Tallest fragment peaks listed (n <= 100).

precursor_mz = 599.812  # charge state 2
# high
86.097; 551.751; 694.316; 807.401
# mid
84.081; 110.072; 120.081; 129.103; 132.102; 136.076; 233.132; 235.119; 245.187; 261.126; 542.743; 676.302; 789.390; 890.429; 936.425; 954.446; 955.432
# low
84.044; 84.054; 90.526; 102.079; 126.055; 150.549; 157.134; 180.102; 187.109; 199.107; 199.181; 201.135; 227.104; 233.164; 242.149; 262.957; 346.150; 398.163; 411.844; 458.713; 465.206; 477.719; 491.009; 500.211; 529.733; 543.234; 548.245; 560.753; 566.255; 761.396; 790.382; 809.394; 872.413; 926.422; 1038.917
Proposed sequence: HPETTQLM(ox)IL
Assignment confidence: very high
Formula: C52H87N13O17S | Calculated mass: 1197.6064 Da | From protein: RNA-binding protein FXR1 (FXR1, P51114) | Protein's organism: Homo sapiens
Assigned peaks: 86.097 [imm L/I], 807.401 [b7+], 694.316 [b6+], 954.446 [b8+], 676.302 [b6-H2O+], 245.187 [y2+], 936.425 [b8-H2O+], 110.072 [imm H], 235.119 [b2+], 261.126 [int. LM(ox)], 233.132 [int. LM(ox)-CO], 789.390 [b7-H2O+], 132.102 [y1+], 84.044 [imm E-H2O], 346.150 [b3-H2O+], 548.245 [b5-H2O+], 477.719 [b8++], 790.382 [b7-NH3+], 227.104 [int. PE], 566.255 [b5+], 465.206 [b4+], 242.149 [int. QL], 199.107 [int. PE-CO]

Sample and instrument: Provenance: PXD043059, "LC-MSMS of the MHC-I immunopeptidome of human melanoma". Organism(s): Homo sapiens. Recorded for this sample: extract: MHC class I immunoprecipitated peptides. No protease was used to prepare these peptides. The instrument was orbitrap.